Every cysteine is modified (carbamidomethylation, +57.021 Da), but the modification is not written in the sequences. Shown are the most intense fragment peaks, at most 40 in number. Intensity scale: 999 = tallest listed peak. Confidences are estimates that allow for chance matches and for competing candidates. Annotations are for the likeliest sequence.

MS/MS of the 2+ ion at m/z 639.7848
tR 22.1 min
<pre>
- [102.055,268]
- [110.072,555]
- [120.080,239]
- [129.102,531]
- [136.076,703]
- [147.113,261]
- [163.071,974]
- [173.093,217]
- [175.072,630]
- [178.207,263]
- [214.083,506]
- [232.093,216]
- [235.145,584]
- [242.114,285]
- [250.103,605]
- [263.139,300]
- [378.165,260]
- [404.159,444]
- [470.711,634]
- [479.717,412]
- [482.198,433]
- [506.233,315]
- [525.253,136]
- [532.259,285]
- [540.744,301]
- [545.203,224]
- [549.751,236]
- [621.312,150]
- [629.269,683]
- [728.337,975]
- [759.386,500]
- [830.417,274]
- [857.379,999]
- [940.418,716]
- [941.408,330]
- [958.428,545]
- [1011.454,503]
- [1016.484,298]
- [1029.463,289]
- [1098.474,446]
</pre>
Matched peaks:
102.055	imm(E)
110.072	imm(H)
120.080	imm(F)
163.071	y2
173.093	int. TA
175.072	int. SS
232.093	y3-H2O
250.103	y3
470.711	b8-H2O^2+
479.717	b8^2+
482.198	b4
506.233	b9-H2O^2+
549.751	b10-H2O^2+
629.269	b5
728.337	b6
857.379	b7
940.418	b8-H2O
941.408	b8-NH3
958.428	b8
1011.454	b9-H2O
1029.463	b9
Best candidate: NTHEFVETASSG
Assignment confidence: confident
Not ruled out: none found
Molecular formula: C53H79N15O22
Mass error: +2.1 ppm
Intensity explained: 61%
Bond coverage: 7 of 11
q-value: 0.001
Neutral mass: 1277.555 Da
Order taken from the database: N1-E4, S11-G12

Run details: Sample details: run type: standard; material: synthetic tryptic peptide pool. MS/MS on Orbitrap Fusion ETD, fragmentation by HCD. Source: synthetic peptides.